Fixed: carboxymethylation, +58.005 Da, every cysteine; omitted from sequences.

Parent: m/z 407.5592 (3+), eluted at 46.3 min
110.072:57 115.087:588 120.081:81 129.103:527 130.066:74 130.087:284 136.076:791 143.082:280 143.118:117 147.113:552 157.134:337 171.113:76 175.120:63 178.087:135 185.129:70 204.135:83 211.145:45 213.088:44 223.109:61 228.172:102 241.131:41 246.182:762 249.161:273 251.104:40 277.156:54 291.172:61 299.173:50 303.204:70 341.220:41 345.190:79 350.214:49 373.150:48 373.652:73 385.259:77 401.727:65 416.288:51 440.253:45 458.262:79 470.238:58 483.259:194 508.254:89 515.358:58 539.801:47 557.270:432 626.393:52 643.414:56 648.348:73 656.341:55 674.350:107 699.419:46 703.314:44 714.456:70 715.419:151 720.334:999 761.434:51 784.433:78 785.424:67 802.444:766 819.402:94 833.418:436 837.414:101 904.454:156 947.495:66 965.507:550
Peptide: AAIYSTRPDVK
Match confidence: very high
Modifications: none
Chemical formula: C54H89N15O17
Monoisotopic mass: 1219.6561 Da
Precursor error: -0.3 ppm
Cleavages seen: 7 of 10
Organism: Homo sapiens
Observed mass: 1219.656 Da
Order not fixed by the main ion series: T6-R7, P8-D9
Fragment assignments:
110.072 57 ?
115.087 588 a2
120.081 81 ?
129.103 527 y1-18
130.066 74 ?
130.087 284 y1-17
136.076 791 immonium Y
143.082 280 b2
143.118 117 ?
147.113 552 y1
157.134 337 internal AI-28
171.113 76 ?
175.120 63 ?
178.087 135 ?
185.129 70 internal AI
204.135 83 ?
211.145 45 ?
213.088 44 internal PD
223.109 61 internal YS-28
228.172 102 a3
241.131 41 ?
246.182 762 y2
249.161 273 internal IY-28
251.104 40 internal YS
277.156 54 internal IY
291.172 61 ?
299.173 50 y5-17^2
303.204 70 ?
341.220 41 ?
345.190 79 internal STR
350.214 49 ?
373.150 48 ?
373.652 73 ?
385.259 77 ?
401.727 65 y7^2
416.288 51 ?
440.253 45 y4-18
458.262 79 y4
470.238 58 internal TRPD
483.259 194 y8^2
508.254 89 internal YSTR
515.358 58 ?
539.801 47 y9^2
557.270 432 ?
626.393 52 ?
643.414 56 ?
648.348 73 ?
656.341 55 ?
674.350 107 ?
699.419 46 ?
703.314 44 ?
714.456 70 ?
715.419 151 y6
720.334 999 ?
761.434 51 ?
784.433 78 y7-18
785.424 67 y7-17
802.444 766 y7
819.402 94 ?
833.418 436 ?
837.414 101 ?
904.454 156 ?
947.495 66 y8-18
965.507 550 y8

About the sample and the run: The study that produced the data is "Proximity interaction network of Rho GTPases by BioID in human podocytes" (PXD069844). Origin (species): Homo sapiens. Conditions of this sample: material: immortalized podocytes, streptavidin pulldown; treatment: BioID bait Rac1; genotype: nucleotide-free mutant. The peptides come from proteins digested with trypsin. Note that the instrument was Orbitrap Fusion.